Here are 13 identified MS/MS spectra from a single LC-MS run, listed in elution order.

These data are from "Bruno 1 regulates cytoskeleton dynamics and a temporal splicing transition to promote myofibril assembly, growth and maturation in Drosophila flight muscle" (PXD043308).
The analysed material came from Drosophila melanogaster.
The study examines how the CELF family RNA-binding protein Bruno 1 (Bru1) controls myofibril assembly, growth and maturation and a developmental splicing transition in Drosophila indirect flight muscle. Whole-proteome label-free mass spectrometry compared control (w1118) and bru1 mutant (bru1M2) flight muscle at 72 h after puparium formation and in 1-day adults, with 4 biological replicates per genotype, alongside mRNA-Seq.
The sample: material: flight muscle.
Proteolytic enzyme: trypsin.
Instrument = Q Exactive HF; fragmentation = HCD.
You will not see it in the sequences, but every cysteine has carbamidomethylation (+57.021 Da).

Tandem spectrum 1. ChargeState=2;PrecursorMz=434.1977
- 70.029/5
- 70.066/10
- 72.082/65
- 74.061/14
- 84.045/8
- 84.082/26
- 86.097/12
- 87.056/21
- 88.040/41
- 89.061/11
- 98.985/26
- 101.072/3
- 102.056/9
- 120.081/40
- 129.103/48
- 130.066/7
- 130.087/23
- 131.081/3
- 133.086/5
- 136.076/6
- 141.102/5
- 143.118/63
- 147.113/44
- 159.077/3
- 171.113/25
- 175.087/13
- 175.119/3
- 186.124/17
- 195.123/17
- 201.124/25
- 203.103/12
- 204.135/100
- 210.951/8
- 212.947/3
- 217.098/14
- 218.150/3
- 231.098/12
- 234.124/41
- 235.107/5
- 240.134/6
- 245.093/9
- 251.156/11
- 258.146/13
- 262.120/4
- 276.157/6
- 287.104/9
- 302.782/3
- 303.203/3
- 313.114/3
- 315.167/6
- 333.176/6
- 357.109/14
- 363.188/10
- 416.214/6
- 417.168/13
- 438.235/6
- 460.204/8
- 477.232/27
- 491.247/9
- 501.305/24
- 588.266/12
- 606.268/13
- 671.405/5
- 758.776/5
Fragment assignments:
y1 +K 147.11
y2 +E 276.16
y3 +S 363.19
y4 +N 477.23
b2 +NF 262.12
y1-H2O 129.10
y1-NH3 130.09
y2-H2O 258.15
y4-NH3 460.20
y5-H2O 588.27
b2-NH3 245.09
a1 87.06
a2 234.12
imm E-H2O 84.05
imm K-NH3 84.08
imm E 102.06
imm F 120.08
Leading candidate: NFENSEK
Conf.: very high, 99%
Alternative assignments: none
Mods: none; Theoretical neutral mass: 866.3770 Da; Protein's organism: Drosophila melanogaster; Order taken from the database: N1-F2

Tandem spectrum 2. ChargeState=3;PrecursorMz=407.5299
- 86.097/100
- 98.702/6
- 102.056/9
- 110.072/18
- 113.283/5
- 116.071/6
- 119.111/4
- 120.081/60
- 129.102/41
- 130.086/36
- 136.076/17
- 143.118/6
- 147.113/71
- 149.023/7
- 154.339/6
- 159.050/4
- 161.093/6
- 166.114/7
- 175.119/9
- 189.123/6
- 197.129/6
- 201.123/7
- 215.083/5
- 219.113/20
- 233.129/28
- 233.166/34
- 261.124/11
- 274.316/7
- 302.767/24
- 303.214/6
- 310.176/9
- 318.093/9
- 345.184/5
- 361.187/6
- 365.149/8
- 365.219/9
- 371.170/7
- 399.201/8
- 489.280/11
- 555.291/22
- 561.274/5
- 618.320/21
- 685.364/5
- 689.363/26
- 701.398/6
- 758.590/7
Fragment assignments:
y1 +K 147.11
y2 +R 303.21
y4 +AD 489.28
y5 +E 618.32
y6 +A 689.36
y6++ 345.18
y1-H2O 129.10
y1-NH3 130.09
a2 161.09
internal SDD 318.09
imm L/I 86.10
imm E 102.06
Leading candidate: TSDDLAEADRK
Conf.: very high, 99%
Alternative assignments: none
Mods: none; Theoretical neutral mass: 1219.5681 Da; Protein's organism: Drosophila melanogaster; Order taken from the database: T1-L5, A8-D9

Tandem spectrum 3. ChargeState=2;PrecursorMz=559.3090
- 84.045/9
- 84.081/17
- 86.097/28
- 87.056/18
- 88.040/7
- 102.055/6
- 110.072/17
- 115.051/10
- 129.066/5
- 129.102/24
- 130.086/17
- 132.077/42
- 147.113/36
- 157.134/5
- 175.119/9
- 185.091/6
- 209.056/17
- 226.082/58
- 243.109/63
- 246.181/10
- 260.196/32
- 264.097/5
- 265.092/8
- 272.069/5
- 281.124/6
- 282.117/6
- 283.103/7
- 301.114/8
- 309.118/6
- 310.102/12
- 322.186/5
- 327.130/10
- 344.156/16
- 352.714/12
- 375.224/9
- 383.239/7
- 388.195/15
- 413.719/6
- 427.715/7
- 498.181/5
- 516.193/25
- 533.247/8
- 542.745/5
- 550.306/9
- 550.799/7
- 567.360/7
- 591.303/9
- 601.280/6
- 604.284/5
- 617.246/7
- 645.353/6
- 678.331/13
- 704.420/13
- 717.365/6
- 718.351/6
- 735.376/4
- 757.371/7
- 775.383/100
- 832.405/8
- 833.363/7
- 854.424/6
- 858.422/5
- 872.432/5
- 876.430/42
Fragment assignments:
y1 +K 147.11
y2 +V 246.18
y3 +H 383.24
y5 +AI 567.36
y6 +H 704.42
y6++ 352.71
b3 +ENG 301.11
b7 735.38
b8 +H 872.43
y1-H2O 129.10
y1-NH3 130.09
b2-H2O 226.08
b3-H2O 283.10
b5-H2O 533.25
b6-H2O 604.28
b7-H2O 717.37
b7-NH3 718.35
b8-H2O 854.42
b8-H2O++ 427.72
a1 102.06
parent-H2O++ 550.31
parent-NH3++ 550.80
internal IHA 322.19
imm E-H2O 84.05
imm K-NH3 84.08
imm L/I 86.10
imm N 87.06
imm H 110.07
Leading candidate: ENGIHAIHVK
Conf.: very high, 99%
Alternative assignments: none
Mods: none; Theoretical neutral mass: 1116.6040 Da; Order taken from the database: E1-G3, A6-I7
Another precursor seems to contribute: NQTPSSEDLK [z=2] - b2 243.11, y2 260.20, b3 344.16, y3 375.22, y6 678.33, y7 775.38, y8 876.43

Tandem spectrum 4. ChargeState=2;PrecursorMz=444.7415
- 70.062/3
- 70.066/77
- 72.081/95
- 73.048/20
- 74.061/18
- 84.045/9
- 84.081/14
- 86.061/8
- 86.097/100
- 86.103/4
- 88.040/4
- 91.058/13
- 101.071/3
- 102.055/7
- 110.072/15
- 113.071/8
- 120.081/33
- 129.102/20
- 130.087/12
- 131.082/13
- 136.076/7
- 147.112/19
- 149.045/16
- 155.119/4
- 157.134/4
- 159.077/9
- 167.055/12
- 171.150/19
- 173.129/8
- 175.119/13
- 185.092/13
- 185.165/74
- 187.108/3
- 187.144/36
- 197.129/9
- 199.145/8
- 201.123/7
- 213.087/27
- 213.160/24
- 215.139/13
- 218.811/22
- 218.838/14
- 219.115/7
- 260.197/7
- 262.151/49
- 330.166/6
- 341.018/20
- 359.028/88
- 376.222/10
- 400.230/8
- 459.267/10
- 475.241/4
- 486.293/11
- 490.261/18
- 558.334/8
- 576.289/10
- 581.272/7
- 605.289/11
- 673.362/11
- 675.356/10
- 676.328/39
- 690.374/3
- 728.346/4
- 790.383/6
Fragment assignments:
y1 +R 175.12
y2 +S 262.15
y4 +LD 490.26
y5 +D 605.29
y6 +A 676.33
b2 +VL 213.16
a2 185.17
imm V 72.08
imm L/I 86.10
imm D 88.04
Leading candidate: VLADLDSR
Conf.: very high, 99%
Alternative assignments: none
Mods: none; Theoretical neutral mass: 887.4712 Da; Order taken from the database: V1-L2, L5-D6

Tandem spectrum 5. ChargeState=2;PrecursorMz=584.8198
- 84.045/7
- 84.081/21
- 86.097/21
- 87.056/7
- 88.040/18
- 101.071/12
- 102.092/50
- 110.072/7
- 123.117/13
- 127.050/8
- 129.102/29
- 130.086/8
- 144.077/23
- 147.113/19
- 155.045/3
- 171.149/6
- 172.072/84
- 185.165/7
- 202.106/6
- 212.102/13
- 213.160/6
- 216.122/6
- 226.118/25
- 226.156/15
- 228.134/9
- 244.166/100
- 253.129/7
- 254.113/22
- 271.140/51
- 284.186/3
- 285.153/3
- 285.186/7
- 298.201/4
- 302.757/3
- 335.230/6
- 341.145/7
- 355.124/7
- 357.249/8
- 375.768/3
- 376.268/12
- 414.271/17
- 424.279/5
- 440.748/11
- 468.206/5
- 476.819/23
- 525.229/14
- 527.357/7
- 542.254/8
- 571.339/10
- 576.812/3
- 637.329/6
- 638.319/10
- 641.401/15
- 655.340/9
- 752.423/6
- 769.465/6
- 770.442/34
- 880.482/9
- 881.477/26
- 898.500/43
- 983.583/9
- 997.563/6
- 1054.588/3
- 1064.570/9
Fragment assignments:
y1 +K 147.11
y2 +P 244.17
y3 +L 357.25
y4 +G 414.27
y5 +L 527.36
y6 +N 641.40
y7 +E 770.44
y8 +Q 898.50
y9 +V 997.56
y10 +G 1054.59
b2 +NG 172.07
b3 +V 271.14
y1-H2O 129.10
y1-NH3 130.09
y2-H2O 226.16
y8-H2O 880.48
y8-NH3 881.48
y8-H2O++ 440.75
b2-NH3 155.05
b3-H2O 253.13
b3-NH3 254.11
a1 87.06
a2 144.08
internal VQ 228.13
internal GVQ 285.15
imm E-H2O 84.05
imm K-NH3 84.08
imm L/I 86.10
imm Q 101.07
Leading candidate: NGVQENLGLPK
Conf.: very high, 99%
Alternative assignments: none
Mods: none; Theoretical neutral mass: 1167.6248 Da; Protein's organism: Drosophila melanogaster; Order taken from the database: none

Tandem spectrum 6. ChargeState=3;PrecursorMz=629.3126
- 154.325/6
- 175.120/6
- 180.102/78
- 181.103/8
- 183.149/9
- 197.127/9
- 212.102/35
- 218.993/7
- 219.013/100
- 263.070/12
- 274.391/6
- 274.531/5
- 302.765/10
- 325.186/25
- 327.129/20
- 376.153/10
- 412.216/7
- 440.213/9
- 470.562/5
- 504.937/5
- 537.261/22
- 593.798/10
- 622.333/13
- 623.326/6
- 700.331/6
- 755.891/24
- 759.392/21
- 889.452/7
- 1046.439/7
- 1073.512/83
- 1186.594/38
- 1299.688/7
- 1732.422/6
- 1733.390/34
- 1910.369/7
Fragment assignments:
y1 +R 175.12
y5 622.33
y6 +H 759.39
y9 +GQE 1073.51
y9++ 537.26
y10 +I 1186.59
y10++ 593.80
y11 +I 1299.69
y13++ +PN 755.89
b3 +IM(+15.99)D 376.15
b6 +PNI 700.33
b2-CH4SO 197.13
internal PNI 325.19
internal DPN 327.13
internal DPNI 440.21
Leading candidate: IM(+15.99)DPNIIGQEHYNVAR
Conf.: high, 90%
Alternative assignments: none
Mods: oxidation on M2; Theoretical neutral mass: 1884.9152 Da; Order taken from the database: I1-D3, P4-N5, G8-E10, Y12-A15

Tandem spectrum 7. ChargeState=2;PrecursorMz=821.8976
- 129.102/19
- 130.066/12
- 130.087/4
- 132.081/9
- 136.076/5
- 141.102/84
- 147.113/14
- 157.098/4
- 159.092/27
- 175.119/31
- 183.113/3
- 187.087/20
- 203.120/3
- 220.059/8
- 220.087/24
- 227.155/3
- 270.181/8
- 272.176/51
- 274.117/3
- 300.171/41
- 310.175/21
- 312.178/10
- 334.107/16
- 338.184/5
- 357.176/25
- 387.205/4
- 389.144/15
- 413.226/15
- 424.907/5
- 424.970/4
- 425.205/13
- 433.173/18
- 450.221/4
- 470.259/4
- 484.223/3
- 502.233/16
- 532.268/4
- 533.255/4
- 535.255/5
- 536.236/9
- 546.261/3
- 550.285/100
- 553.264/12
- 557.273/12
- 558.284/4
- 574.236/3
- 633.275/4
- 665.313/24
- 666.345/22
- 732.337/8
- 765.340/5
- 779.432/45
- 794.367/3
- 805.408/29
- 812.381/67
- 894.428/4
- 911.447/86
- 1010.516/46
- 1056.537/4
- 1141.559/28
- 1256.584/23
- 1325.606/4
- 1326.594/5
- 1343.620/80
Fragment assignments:
y1 +R 175.12
y2 +H 312.18
y3 +T 413.23
y4 +H 550.29
y5 +D 665.31
y6 +F 812.38
y7 +V 911.45
y8 +V 1010.52
y9 +M 1141.56
y10 +D 1256.58
y11 +S 1343.62
b2 +LW 300.17
b3 +S 387.21
b4 +D 502.23
b5 +M 633.28
b6 +V 732.34
y4-NH3 533.26
y6-H2O 794.37
y7-NH3 894.43
y11-H2O 1325.61
y11-NH3 1326.59
b4-H2O 484.22
a2 272.18
internal WS 274.12
internal SDM 334.11
internal WSD 389.14
internal SDMV 433.17
imm W 159.09
Leading candidate: LWSDMVVFDHTHR
Conf.: very high, 99%
Alternative assignments: none
Mods: none; Theoretical neutral mass: 1641.7722 Da; Protein's organism: Drosophila melanogaster; Order taken from the database: L1-W2

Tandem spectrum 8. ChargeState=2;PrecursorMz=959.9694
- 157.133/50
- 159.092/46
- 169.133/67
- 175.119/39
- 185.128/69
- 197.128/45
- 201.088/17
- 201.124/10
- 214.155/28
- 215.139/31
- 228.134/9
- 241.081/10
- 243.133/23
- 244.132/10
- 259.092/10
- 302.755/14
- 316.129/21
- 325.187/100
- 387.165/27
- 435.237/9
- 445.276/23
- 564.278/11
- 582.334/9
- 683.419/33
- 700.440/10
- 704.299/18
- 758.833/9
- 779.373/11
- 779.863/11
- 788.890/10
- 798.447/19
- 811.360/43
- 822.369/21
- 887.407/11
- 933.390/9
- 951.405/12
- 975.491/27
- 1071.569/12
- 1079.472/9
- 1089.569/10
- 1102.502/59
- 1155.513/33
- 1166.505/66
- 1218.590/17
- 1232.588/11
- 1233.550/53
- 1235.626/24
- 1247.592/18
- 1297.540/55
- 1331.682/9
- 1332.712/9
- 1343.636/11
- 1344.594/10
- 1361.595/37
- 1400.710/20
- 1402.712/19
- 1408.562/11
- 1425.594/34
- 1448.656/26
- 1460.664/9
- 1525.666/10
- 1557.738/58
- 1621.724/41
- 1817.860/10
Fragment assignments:
y1 +R 175.12
y3 +LM(+15.99) 435.24
y4 +E 564.28
y6 +EE 822.37
y7 +E 951.41
y8 +Q 1079.47
y9 +S 1166.51
y10 +M 1297.54
y11 +Q 1425.59
y13 +PV 1621.72
y13++ 811.36
b2 +AL 185.13
y7-CH4SO 887.41
y7-H2O 933.39
y9-CH4SO 1102.50
y11-CH4SO 1361.60
y11-NH3 1408.56
y11-H2O++ 704.30
y12-CH4SO 1460.66
a2 157.13
internal PVQ 325.19
Leading candidate: ALLPVQMSQEEEELM(+15.99)R
Conf.: very high, 99%
Alternative assignments: none
Mods: oxidation on M15; Theoretical neutral mass: 1917.9176 Da; Protein's organism: Drosophila melanogaster; Order taken from the database: A1-L2, P4-V5, L14-M15

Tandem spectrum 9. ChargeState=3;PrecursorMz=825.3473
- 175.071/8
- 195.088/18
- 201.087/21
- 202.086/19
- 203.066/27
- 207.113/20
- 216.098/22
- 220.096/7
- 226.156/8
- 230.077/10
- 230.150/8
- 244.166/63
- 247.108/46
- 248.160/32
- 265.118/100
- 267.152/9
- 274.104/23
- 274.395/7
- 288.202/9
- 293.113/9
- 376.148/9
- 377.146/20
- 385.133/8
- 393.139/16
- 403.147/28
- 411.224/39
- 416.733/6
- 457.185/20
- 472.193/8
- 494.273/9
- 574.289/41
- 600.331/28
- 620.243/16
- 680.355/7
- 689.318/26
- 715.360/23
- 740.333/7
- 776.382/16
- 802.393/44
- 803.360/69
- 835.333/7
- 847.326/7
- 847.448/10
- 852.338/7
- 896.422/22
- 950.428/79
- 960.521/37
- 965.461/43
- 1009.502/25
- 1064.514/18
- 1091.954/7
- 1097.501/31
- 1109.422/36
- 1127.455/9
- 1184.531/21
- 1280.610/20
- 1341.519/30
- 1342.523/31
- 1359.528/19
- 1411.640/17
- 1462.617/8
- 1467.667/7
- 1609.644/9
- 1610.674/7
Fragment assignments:
y2 +TK 248.16
y3 +Y 411.22
y4 +Y 574.29
y5 +D 689.32
y6 +N 803.36
y7 +F 950.43
y8 +F 1097.50
y9 +S 1184.53
y11 +DY 1462.62
b2 +EY 293.11
b9 1127.46
y2-H2O 230.15
b3-H2O 376.15
b7-H2O 847.33
b9-H2O 1109.42
b11-H2O 1359.53
a2 265.12
internal FND 377.15
internal NDY 393.14
internal GHFD 457.19
internal NYGH 472.19
Leading candidate: EYTNYGHFDYSFFNDYYTK
Conf.: very high, 99%
Alternative assignments: none
Mods: none; Theoretical neutral mass: 2473.0175 Da; Protein's organism: Drosophila melanogaster; Order taken from the database: E1-Y2, T3-F8, T18-K19

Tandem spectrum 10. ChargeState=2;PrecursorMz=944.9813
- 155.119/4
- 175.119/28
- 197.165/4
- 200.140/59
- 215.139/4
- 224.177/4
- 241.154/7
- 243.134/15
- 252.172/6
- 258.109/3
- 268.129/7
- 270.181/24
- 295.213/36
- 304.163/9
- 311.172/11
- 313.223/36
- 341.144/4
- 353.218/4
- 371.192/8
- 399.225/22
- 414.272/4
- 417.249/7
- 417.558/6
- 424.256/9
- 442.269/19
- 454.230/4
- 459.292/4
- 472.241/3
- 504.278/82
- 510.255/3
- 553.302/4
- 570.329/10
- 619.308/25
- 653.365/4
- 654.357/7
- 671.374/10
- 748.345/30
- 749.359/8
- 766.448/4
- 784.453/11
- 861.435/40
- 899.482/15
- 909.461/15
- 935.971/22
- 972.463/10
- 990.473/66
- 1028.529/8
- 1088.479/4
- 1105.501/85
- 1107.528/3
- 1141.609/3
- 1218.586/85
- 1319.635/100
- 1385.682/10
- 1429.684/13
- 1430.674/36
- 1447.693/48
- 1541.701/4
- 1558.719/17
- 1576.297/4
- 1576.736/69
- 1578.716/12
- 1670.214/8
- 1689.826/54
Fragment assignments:
y1 +R 175.12
y2 +E 304.16
y3 +L 417.25
y4 +S 504.28
y5 +D 619.31
y6 +E 748.35
y7 +L 861.44
y8 +E 990.47
y9 +D 1105.50
y10 +L 1218.59
y11 +T 1319.64
y12 +Q 1447.69
y13 +E 1576.74
y14 +L 1689.83
y15++ +K 909.46
b2 +AK 200.14
b3 +L 313.22
b4 +E 442.27
b5 +Q 570.33
b6 +T 671.37
b7 +L 784.45
b8 +D 899.48
b9 +E 1028.53
b10 +L 1141.61
b12 +ED 1385.68
y8-H2O 972.46
y9-NH3 1088.48
y12-H2O 1429.68
y12-NH3 1430.67
y13-H2O 1558.72
b3-H2O 295.21
b4-H2O 424.26
b5-NH3 553.30
b6-H2O 653.37
b6-NH3 654.36
b7-H2O 766.45
a4 414.27
parent-H2O++ 935.97
internal TL 215.14
internal LE 243.13
internal EQ 258.11
internal LEQ 371.19
internal LEQT 472.24
Leading candidate: AKLEQTLDELEDSLER
Conf.: very high, 99%
Alternative assignments: none
Mods: none; Theoretical neutral mass: 1887.9426 Da; Order taken from the database: none

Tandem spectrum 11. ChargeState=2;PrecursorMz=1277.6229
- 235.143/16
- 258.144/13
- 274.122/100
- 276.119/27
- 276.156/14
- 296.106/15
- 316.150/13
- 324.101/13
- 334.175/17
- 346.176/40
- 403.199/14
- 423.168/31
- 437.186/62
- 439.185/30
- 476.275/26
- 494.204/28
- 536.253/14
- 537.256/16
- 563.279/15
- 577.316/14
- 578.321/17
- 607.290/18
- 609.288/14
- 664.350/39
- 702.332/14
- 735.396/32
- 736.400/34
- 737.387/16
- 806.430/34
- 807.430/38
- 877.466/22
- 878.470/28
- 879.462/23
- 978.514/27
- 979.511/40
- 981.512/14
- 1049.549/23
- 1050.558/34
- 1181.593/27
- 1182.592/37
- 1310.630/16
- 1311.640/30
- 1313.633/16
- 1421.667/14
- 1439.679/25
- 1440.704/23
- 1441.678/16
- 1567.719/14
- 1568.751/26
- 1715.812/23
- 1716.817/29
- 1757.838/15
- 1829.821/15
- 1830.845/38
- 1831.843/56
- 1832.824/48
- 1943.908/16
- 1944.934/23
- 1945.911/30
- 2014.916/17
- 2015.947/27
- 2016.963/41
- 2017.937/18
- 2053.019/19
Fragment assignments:
y2 +EK 276.16
y6 702.33
y14 1757.84
y17 +PVV 2053.02
b3 +SVE 316.15
y2-H2O 258.14
b8-H2O 878.47
Leading candidate: SVEWPVVVDLFFYRDPEEAEK
Conf.: high, 90%
Alternative assignments: none
Mods: none; Theoretical neutral mass: 2553.2428 Da; Order taken from the database: S1-E3, P5-V7, V8-D15, P16-A19, E20-K21

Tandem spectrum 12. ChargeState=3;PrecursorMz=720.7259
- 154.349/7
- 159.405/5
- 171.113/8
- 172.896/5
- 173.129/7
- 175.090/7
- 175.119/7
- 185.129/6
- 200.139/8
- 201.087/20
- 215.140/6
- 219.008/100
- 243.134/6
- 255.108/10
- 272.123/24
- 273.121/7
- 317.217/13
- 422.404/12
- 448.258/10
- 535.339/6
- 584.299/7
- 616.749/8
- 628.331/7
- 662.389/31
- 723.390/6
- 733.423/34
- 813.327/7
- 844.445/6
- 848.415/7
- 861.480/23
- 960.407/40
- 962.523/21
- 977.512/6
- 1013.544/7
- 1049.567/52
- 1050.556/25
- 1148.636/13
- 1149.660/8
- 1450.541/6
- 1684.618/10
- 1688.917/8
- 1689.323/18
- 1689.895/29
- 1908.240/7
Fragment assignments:
y3 +GLK 317.22
y4 +M 448.26
y6 +TL 662.39
y7 +A 733.42
y8 +Q 861.48
y9 +T 962.52
y10 +S 1049.57
y11 +V 1148.64
b3 +GTN 273.12
b6 +LEL 628.33
y8-NH3 844.45
b3-H2O 255.11
b7-H2O 723.39
internal AEA 272.12
Leading candidate: GTNLELLAEAVSTQATLMGLK
Conf.: very high, 99%
Alternative assignments: none
Mods: none; Theoretical neutral mass: 2159.1508 Da; Protein's organism: Drosophila melanogaster; Order taken from the database: G1-N3, L4-L6, L7-A10, T16-L17, G19-K21

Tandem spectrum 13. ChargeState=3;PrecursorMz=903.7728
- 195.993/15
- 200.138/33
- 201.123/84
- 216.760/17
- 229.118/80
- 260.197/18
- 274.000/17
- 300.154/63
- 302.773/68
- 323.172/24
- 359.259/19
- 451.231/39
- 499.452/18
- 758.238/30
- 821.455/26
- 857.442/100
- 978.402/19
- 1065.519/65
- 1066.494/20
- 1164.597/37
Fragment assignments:
y2 +LK 260.20
y3 +V 359.26
y6 +WFE 821.46
y8 +DE 1065.52
y9 +V 1164.60
y14++ 857.44
b2 +DL 229.12
b3 +A 300.15
b9-H2O 978.40
a2 201.12
internal PPQ 323.17
internal PPQQ 451.23
Leading candidate: DLAFEDGTFPPQQVVDEWFEVLK
Conf.: high, 90%
Alternative assignments: none
Mods: none; Theoretical neutral mass: 2708.3010 Da; Protein's organism: Drosophila melanogaster; Order taken from the database: D1-L2, F4-F9, P10-V14, D16-E17, W18-E20, L22-K23